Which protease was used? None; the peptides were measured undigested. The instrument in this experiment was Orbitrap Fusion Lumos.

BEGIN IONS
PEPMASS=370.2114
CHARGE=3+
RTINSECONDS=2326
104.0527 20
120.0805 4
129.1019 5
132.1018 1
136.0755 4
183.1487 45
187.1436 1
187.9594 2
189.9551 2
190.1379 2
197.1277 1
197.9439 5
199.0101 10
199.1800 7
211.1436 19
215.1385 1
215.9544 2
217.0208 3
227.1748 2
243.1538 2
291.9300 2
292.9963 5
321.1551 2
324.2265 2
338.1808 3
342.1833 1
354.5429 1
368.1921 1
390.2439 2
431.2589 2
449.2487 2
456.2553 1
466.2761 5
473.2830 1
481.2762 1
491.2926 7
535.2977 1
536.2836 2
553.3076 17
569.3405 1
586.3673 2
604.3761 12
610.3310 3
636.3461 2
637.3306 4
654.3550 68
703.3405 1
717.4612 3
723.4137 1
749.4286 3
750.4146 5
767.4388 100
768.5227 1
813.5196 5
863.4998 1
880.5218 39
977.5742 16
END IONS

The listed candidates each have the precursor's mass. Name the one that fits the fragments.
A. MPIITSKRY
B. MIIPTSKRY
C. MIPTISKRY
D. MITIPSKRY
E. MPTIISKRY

A, sequence MPIITSKRY. Matched b and y ions by option: 8 for A, 5 for B, 6 for C, 4 for D and 6 for E.

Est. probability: 99%
Labelled peaks: imm. M = 104.0527; imm. Y = 136.0755; int PI-CO = 183.1487; int IT-CO = 187.1436; int IT-H2O = 197.1277; int II-CO = 199.1800; int PI = 211.1436; int IT = 215.1385; int II = 227.1748; y2-NH3+ = 321.1551; int PII = 324.2265; y2+ = 338.1808; b3+ = 342.1833; y3-NH3+ = 449.2487; y3+ = 466.2761; int TSKR = 473.2830; y4-H2O+ = 535.2977; y4-NH3+ = 536.2836; y4+ = 553.3076; y5-H2O+ = 636.3461; y5-NH3+ = 637.3306; y5+ = 654.3550; y6-H2O+ = 749.4286; y6-NH3+ = 750.4146; y6+ = 767.4388; y7-NH3+ = 863.4998; y7+ = 880.5218; y8+ = 977.5742